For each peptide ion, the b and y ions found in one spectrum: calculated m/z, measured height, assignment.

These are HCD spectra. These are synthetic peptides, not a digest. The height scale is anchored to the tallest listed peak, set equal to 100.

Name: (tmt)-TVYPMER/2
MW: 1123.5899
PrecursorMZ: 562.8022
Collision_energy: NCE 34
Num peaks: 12
175.119 100 y1
304.162 5 y2
331.218 27 b1
430.286 40 b2
435.202 1 y3
532.255 18 y4
593.350 96 b3
690.402 4 b4
695.318 15 y5
794.387 16 y6
821.443 22 b5
950.485 23 b6

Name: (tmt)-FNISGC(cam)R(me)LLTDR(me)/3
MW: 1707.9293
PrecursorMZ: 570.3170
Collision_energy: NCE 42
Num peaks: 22
189.135 100 y1
304.162 5 y2
377.239 15 b1
401.251 2 y6++
405.209 16 y3
481.266 2 y7++
491.282 46 b2
509.777 4 y8++
518.293 26 y4
539.787 6 b7++
553.293 6 y9++
596.329 4 b8++
604.366 16 b3
609.835 4 y10++
631.377 26 y5
652.871 3 b9++
666.856 5 y11++
691.398 10 b4
703.395 4 b10++
748.419 10 b5
760.908 13 b11++
908.450 5 b6

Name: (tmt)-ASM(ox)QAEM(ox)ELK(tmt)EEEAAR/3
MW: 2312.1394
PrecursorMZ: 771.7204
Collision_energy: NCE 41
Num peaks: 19
175.119 100 y1
246.156 11 y2
301.207 51 b1
317.193 66 y3
388.239 40 b2
446.236 49 y4
531.293 14 y7++
535.275 14 b3
575.278 37 y5
587.835 43 y8++
652.356 23 y9++
663.333 11 b4
704.321 26 y6
734.370 11 b5
863.413 17 b6
934.463 11 b12++
1061.579 14 y7
1174.663 11 y8
1303.706 6 y9

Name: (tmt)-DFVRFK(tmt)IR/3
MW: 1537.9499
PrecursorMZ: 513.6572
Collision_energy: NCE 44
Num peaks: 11
175.119 100 y1
288.203 8 y2
345.197 72 b1
374.221 5 b4++
396.768 4 y4++
474.819 1 y5++
492.266 28 b2
591.334 10 b3
597.887 11 y7++
792.529 3 y4
894.503 4 b5

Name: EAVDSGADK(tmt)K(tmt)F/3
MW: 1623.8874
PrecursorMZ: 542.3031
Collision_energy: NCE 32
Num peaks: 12
166.086 5 y1
201.087 16 b2
300.155 1 b3
440.805 17 y3++
498.318 13 y4++
523.344 7 y2
533.837 9 y5++
562.347 45 y6++
605.863 61 y7++
663.377 100 y8++
712.911 27 y9++
748.430 3 y10++

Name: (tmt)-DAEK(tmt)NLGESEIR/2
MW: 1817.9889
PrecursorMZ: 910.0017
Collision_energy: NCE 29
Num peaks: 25
175.119 21 y1
288.203 36 y2
345.197 12 b1
416.234 3 b2
417.246 2 y3
504.278 17 y4
545.277 8 b3
637.867 13 y9++
658.367 3 b8++
690.342 7 y6
701.883 3 b9++
702.388 3 y10++
737.907 100 y11++
766.404 12 b10++
803.426 5 y7
822.946 13 b11++
917.469 6 y8
1016.578 6 b5
1129.662 4 b6
1186.683 2 b7
1274.727 6 y9
1315.726 11 b8
1474.806 7 y11
1531.800 13 b10
1644.885 7 b11

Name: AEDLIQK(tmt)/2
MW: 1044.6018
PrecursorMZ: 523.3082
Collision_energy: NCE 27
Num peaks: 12
201.087 7 b2
316.114 41 b3
365.755 1 y4++
376.276 40 y1
423.268 2 y5++
429.198 38 b4
504.334 100 y2
542.282 14 b5
617.418 42 y3
670.341 2 b6
730.502 4 y4
845.529 6 y5

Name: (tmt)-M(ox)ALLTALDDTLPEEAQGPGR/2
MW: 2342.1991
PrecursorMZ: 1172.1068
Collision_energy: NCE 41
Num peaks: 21
175.119 19 y1
329.193 13 y3
377.206 18 b1
386.215 22 y4
448.243 19 b2
514.273 11 y5
561.327 18 b3
585.310 58 y6
674.411 11 b4
714.353 40 y7
775.459 6 b5
843.396 6 y8
940.448 61 y9
1053.532 26 y10
1154.580 100 y11
1269.607 68 y12
1384.634 20 y13
1497.718 20 y14
1568.755 26 y15
1669.803 20 y16
1782.887 12 y17

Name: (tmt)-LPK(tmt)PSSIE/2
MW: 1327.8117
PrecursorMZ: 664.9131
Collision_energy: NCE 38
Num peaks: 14
148.060 2 y1
261.145 3 y2
343.254 100 b1
435.209 2 y4
440.307 2 b2
447.812 1 b4++
491.328 15 b5++
493.790 4 y7++
532.261 17 y5
534.845 42 b6++
591.387 23 b7++
797.565 4 b3
889.519 6 y6
986.572 73 y7

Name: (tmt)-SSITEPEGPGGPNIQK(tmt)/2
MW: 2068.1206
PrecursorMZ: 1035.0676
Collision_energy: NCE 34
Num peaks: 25
317.202 12 b1
376.276 31 y1
404.234 25 b2
504.334 34 y2
517.318 31 b3
520.309 3 y8++
548.819 3 y9++
617.418 9 y3
618.366 31 b4
661.867 16 y11++
747.409 100 b5
828.514 22 y5
844.461 6 b6
885.536 16 y6
942.557 9 y7
973.504 28 b7
1030.525 16 b8
1039.610 25 y8
1096.631 34 y9
1184.600 3 b10
1225.674 6 y10
1241.621 6 b11
1322.727 69 y11
1451.769 6 y12
1552.817 6 y13